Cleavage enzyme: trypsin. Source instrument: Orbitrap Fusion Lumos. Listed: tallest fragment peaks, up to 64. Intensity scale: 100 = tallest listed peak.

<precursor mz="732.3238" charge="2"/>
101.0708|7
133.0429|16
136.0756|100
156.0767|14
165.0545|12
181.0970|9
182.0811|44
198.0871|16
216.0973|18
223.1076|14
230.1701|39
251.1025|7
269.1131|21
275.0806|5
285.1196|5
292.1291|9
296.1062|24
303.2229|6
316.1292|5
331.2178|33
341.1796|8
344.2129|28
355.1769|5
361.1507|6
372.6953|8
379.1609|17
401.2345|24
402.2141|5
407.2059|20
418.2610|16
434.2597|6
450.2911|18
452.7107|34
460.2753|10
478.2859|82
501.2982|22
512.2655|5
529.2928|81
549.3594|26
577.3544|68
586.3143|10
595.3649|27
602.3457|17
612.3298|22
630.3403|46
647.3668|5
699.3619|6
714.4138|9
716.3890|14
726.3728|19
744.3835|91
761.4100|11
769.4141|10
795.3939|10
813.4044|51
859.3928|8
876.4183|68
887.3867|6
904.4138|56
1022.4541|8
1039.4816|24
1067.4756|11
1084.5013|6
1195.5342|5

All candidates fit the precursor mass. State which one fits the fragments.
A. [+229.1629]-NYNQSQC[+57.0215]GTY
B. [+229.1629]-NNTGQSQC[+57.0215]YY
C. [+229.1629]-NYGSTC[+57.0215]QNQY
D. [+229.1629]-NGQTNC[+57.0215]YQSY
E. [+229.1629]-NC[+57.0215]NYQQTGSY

D, [+229.1629]-NGQTNC[+57.0215]YQSY. Count the b and y ions that match: 2 for A, 3 for B, 2 for C, 10 for D and 4 for E.

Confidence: 99%
Explained peaks: 101.0708 imm. Q; 133.0429 imm. C(cam); 136.0756 imm. Y; 182.0811 y1; 198.0871 int TN-H2O; 216.0973 int TN; 230.1701 cleaved tag; 251.1025 y2-H2O; 269.1131 y2; 275.0806 int NC[+57.0215]; 292.1291 int YQ; 344.2129 b1; 379.1609 y3-H2O; 401.2345 b2; 501.2982 a3; 512.2655 b3-NH3; 529.2928 b3; 602.3457 a4; 612.3298 b4-H2O; 630.3403 b4; 716.3890 a5; 726.3728 b5-H2O; 744.3835 b5; 876.4183 a6; 887.3867 b6-NH3; 904.4138 b6; 1039.4816 a7; 1067.4756 b7; 1195.5342 b8